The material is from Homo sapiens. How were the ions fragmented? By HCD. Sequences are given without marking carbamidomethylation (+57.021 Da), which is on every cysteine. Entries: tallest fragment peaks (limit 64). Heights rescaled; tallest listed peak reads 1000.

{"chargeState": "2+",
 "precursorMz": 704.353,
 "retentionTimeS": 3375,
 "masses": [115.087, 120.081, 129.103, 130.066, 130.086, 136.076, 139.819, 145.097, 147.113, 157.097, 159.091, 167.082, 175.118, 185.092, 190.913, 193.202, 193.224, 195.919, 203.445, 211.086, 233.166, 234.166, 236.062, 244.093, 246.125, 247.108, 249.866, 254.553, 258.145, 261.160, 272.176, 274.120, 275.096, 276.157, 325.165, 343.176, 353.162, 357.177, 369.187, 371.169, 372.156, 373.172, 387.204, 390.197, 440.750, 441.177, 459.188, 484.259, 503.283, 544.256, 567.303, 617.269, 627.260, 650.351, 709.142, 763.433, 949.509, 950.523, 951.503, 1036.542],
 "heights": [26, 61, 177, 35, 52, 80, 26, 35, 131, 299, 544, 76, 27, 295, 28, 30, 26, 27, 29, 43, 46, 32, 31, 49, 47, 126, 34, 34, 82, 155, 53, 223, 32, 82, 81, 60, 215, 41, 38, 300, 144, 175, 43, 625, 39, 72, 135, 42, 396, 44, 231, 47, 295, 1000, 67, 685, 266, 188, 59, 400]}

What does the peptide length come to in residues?
Residues: 11.

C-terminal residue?
Lysine, written K.

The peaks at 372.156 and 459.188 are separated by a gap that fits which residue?
Difference 87.032, in line with serine (S) (residue mass 87.032).

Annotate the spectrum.
imm(F) (120.08) | y1-H2O (129.10) | y1-NH3 (130.09) | imm(Y) (136.08) | y1 (147.11) | int. PS-CO (157.10) | imm(W) (159.09) | int. PS-H2O (167.08) | int. PS (185.09) | int. IF-CO (233.17) | int. NE (244.09) | int. SW-CO (246.13) | a2 (247.11) | y2-H2O (258.15) | int. IF (261.16) | int. SW (274.12) | y2 (276.16) | int. PSW-H2O (353.16) | int. INE (357.18) | int. PSW (371.17) | b3 (372.16) | y3-NH3 (373.17) | int. SWI (387.20) | y3 (390.20) | b4-H2O (441.18) | b4 (459.19) | int. PSWI (484.26) | y4 (503.28) | y9²⁺ (567.30) | b5-H2O (627.26) | y5 (650.35) | y6 (763.43) | y7 (949.51) | y8 (1036.54)

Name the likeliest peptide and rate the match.
[Gln->pyro-Glu]-QYPSWIFINEK [firm]

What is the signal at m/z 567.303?
The identity of the m/z 567.303 peak is y9²⁺: the last 9 residues (PSWIFINEK), charge 2+.